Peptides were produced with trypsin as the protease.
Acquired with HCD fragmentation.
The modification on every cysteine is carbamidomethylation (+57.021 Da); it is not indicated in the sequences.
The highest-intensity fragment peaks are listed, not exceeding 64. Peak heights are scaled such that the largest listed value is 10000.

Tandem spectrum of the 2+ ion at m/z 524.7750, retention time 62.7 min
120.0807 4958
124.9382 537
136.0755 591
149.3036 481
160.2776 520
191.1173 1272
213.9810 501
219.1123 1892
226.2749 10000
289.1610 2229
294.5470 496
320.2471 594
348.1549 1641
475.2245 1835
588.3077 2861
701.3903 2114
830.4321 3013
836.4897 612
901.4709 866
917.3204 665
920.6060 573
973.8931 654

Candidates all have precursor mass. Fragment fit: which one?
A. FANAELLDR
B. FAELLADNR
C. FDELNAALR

FAELLADNR, labeled B. Count the b and y ions that match: 3 for A, 8 for B and 1 for C.

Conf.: 99%
Identified fragments:
F immonium	120.08
a2	191.12
b2	219.11
y2	289.16
b3	348.15
y4	475.22
y5	588.31
y6	701.39
y7	830.43
y8	901.47